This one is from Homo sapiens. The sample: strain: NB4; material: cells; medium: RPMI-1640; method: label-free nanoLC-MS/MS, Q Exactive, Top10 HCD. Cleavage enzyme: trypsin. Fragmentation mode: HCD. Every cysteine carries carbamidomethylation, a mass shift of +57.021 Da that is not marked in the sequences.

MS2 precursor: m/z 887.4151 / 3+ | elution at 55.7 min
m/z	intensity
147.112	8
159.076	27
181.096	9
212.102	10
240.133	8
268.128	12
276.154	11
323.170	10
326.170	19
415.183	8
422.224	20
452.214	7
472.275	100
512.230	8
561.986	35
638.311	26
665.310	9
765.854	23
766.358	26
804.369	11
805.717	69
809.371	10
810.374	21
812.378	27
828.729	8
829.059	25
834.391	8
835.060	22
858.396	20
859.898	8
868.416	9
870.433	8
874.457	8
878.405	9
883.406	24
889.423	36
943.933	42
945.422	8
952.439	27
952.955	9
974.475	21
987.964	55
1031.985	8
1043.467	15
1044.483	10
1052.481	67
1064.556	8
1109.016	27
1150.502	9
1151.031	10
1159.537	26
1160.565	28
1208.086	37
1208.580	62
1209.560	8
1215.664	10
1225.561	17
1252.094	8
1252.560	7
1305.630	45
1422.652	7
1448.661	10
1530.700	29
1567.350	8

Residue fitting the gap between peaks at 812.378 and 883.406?
Between the peaks lies a gap of 71.028, matching alanine (A), for which the residue mass is 71.037.

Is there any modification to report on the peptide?
No modification to report.

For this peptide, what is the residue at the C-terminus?
K (lysine).

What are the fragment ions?
y1 147.112 | y4 422.224 | y6 665.310 | y7 812.378 | y8 883.406 | y11 1225.561 | y14 1530.700 | y14^2 765.854 | y15^2 809.371 | y16^2 859.898 | y18^2 952.439 | y19^2 987.964 | y20^2 1052.481 | y21^2 1109.016 | y22^2 1159.537 | y23^2 1208.086 | y23^3 805.717 | b2 159.076 | b18^2 889.423 | y18-17^2 943.933 | y20-18^2 1043.467 | y22-17^2 1151.031 | b9-17 868.416 | b13-18 1209.560 | y14^2 13C 766.358 | y23^2 13C 1208.580

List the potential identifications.
* SASPTIEAQGTSPAHDNIAFQDSTSK [firm, 99%]